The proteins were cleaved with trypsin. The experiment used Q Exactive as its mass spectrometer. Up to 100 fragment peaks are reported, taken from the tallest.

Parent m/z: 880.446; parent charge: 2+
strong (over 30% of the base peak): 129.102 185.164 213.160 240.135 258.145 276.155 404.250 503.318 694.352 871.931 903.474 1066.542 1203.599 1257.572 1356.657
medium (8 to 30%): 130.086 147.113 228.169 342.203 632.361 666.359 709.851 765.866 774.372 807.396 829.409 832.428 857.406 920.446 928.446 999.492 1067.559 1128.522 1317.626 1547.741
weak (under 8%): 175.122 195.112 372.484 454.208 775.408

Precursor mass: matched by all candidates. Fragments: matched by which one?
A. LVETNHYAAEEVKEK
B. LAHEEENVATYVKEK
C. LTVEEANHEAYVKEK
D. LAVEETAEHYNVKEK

Candidate A.

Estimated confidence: almost certain
Fragment ions: 129.10 y1-H2O, 185.16 a2, 1257.57 b11, 1066.54 y9, 404.25 y3, 1356.66 b12, 871.93 p-NH3^2, 213.16 b2, 276.16 y2, 903.47 y8, 258.15 y2-H2O, 694.35 b6, 1203.60 y10, 503.32 y4, 666.36 a6, 1128.52 b10, 774.37 y13^2, 928.45 b8, 857.41 b7, 228.17 int VK, 807.40 b14^2, 709.85 y12^2, 632.36 y5, 999.49 b9, 147.11 y1, 1547.74 y13, 1317.63 y11, 765.87 y13-NH3^2, 342.20 b3, 130.09 y1-NH3